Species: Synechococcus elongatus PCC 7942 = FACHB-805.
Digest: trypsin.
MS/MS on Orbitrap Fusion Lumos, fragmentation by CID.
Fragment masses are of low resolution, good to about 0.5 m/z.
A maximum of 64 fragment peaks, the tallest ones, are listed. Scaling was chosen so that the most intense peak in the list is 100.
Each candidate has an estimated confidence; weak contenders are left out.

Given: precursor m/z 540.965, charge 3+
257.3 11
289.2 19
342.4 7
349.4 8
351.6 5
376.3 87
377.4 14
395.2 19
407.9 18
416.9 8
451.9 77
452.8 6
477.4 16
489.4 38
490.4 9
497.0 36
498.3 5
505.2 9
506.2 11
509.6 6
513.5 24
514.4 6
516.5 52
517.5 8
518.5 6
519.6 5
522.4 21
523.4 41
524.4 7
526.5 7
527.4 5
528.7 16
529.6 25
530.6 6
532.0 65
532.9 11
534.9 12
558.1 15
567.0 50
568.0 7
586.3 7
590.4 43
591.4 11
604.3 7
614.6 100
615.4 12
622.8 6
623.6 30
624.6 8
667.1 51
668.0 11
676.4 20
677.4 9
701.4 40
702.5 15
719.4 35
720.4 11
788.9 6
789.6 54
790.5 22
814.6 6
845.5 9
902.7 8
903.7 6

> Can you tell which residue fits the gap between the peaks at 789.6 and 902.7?
With a residue mass of 113.1, leucine or isoleucine (L/I) matches the gap of 113.1.

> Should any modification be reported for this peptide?
Yes, the following: a TMT 6/10/11-plex tag on the N-terminus.

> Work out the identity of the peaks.
289.2 y2; 376.3 y3; 377.4 y3+i; 407.9 y7-H2O^2; 416.9 y7^2; 451.9 b6^2; 489.4 y4; 490.4 y4+i; 516.5 b7^2; 558.1 b8-H2O^2; 567.0 b8^2; 590.4 y5; 591.4 y5+i; 614.6 b9-H2O^2; 623.6 b9^2; 667.1 b10^2; 676.4 b4; 677.4 b4+i; 719.4 y6; 720.4 y6+i; 789.6 b5; 790.5 b5+i; 902.7 b6

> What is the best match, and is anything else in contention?
  [TMT6plex]-APYDLLETISNR - 99%

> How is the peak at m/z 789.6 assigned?
The identity of the m/z 789.6 peak is b5: the first 5 residues (APYDL), charge 1+.

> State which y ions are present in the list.
y2, y3, y4, y5, y6 and y7.

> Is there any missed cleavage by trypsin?
No site was missed.

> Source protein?
GMP synthase [glutamine-hydrolyzing] (guaA, Q5N2F8, Synechococcus sp.), residues 497 to 508 (not unique: other genes encoding it, 1).